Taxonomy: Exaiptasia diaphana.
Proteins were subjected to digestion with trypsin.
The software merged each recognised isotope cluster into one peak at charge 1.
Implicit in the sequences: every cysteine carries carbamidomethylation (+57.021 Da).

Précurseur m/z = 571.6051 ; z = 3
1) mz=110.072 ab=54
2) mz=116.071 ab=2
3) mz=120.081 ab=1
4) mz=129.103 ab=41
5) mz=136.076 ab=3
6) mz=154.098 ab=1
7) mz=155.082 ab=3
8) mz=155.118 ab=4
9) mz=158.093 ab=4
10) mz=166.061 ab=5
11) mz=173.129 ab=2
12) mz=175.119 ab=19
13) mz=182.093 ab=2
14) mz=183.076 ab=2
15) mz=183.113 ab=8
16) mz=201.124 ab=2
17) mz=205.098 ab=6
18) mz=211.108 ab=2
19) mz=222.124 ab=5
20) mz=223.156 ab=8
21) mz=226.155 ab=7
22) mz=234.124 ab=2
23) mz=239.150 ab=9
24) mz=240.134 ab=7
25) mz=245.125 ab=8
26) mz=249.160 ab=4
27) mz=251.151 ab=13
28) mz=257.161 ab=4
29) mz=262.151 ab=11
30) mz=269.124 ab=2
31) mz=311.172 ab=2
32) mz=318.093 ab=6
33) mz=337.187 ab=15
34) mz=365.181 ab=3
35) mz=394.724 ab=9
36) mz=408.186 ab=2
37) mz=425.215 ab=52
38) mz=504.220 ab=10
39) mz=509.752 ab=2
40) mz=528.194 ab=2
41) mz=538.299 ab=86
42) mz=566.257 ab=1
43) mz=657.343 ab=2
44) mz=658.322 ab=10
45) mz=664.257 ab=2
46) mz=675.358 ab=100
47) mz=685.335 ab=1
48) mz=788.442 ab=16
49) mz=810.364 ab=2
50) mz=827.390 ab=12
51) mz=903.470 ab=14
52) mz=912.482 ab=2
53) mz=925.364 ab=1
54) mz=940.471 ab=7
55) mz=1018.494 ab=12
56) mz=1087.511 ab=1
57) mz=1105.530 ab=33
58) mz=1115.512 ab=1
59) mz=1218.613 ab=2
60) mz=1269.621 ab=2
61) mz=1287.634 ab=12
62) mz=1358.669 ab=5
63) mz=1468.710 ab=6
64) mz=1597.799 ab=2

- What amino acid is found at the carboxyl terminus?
  Arginine, symbol R.

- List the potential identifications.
  KQAS(ph)LSDDIHLYSR
Conf.: 98%

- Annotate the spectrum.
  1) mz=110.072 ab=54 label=Imm-H
2) mz=116.071 ab=2 label=?
3) mz=120.081 ab=1 label=b2-H2O++
4) mz=129.103 ab=41 label=?
5) mz=136.076 ab=3 label=Imm-Y
6) mz=154.098 ab=1 label=?
7) mz=155.082 ab=3 label=?
8) mz=155.118 ab=4 label=?
9) mz=158.093 ab=4 label=y1-NH3+
10) mz=166.061 ab=5 label=?
11) mz=173.129 ab=2 label=internal LS-CO
12) mz=175.119 ab=19 label=y1+
13) mz=182.093 ab=2 label=?
14) mz=183.076 ab=2 label=?
15) mz=183.113 ab=8 label=internal LS-H2O
16) mz=201.124 ab=2 label=internal LS
17) mz=205.098 ab=6 label=?
18) mz=211.108 ab=2 label=?
19) mz=222.124 ab=5 label=?
20) mz=223.156 ab=8 label=internal IH-CO
21) mz=226.155 ab=7 label=?
22) mz=234.124 ab=2 label=?
23) mz=239.150 ab=9 label=b2-H2O+
24) mz=240.134 ab=7 label=b2-NH3+
25) mz=245.125 ab=8 label=y2-NH3+
26) mz=249.160 ab=4 label=?
27) mz=251.151 ab=13 label=internal IH
28) mz=257.161 ab=4 label=b2+
29) mz=262.151 ab=11 label=y2+
30) mz=269.124 ab=2 label=?
31) mz=311.172 ab=2 label=b3-NH3+
32) mz=318.093 ab=6 label=internal SDD
33) mz=337.187 ab=15 label=?
34) mz=365.181 ab=3 label=?
35) mz=394.724 ab=9 label=y6++
36) mz=408.186 ab=2 label=y3-NH3+
37) mz=425.215 ab=52 label=y3+
38) mz=504.220 ab=10 label=?
39) mz=509.752 ab=2 label=y8++
40) mz=528.194 ab=2 label=?
41) mz=538.299 ab=86 label=y4+
42) mz=566.257 ab=1 label=?
43) mz=657.343 ab=2 label=y5-H2O+
44) mz=658.322 ab=10 label=?
45) mz=664.257 ab=2 label=?
46) mz=675.358 ab=100 label=y5+
47) mz=685.335 ab=1 label=?
48) mz=788.442 ab=16 label=y6+
49) mz=810.364 ab=2 label=?
50) mz=827.390 ab=12 label=b8-H3PO4+
51) mz=903.470 ab=14 label=y7+
52) mz=912.482 ab=2 label=?
53) mz=925.364 ab=1 label=b8+
54) mz=940.471 ab=7 label=b9-H3PO4+
55) mz=1018.494 ab=12 label=y8+
56) mz=1087.511 ab=1 label=y9-H2O+
57) mz=1105.530 ab=33 label=y9+
58) mz=1115.512 ab=1 label=?
59) mz=1218.613 ab=2 label=y10+
60) mz=1269.621 ab=2 label=?
61) mz=1287.634 ab=12 label=y11-H3PO4+
62) mz=1358.669 ab=5 label=y12-H3PO4+
63) mz=1468.710 ab=6 label=?
64) mz=1597.799 ab=2 label=?

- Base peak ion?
  m/z 675.358 is identified as y5+, representing the last 5 residues (HLYSR), charge 1+.

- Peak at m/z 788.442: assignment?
  m/z 788.442 represents y6+, namely the last 6 residues (IHLYSR), charge 1+.